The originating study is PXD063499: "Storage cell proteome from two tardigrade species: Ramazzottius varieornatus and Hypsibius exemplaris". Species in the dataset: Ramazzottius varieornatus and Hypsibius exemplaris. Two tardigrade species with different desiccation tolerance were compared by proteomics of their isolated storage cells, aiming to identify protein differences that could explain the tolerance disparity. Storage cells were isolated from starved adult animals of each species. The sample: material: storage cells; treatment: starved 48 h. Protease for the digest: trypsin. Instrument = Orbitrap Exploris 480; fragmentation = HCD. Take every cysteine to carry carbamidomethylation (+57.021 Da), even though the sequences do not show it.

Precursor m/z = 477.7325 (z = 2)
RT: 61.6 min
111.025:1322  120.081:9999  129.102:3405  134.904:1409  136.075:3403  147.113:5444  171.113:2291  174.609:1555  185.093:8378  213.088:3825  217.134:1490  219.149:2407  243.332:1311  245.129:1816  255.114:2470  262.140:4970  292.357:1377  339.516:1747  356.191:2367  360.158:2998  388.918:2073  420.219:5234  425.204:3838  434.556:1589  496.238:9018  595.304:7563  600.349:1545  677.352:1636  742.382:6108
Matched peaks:
- Imm-F, 120.081
- y1-H2O, 129.102
- Imm-Y, 136.075
- y1, 147.113
- internal VA, 171.113
- a2, 185.093
- b2, 213.088
- internal PF-CO, 217.134
- internal PF, 245.129
- y2, 262.140
- b3, 360.158
- y7(2+), 420.219
- y3, 425.204
- y4, 496.238
- y5, 595.304
- y6, 742.382
Top hit: DPFVAYDK (very strong)
Modified residues: none | Monoisotopic mass: 953.4494 Da | Mass error: +1.0 ppm | Intensity explained: 78% | Backbone bonds with an ion: 7 of 7 | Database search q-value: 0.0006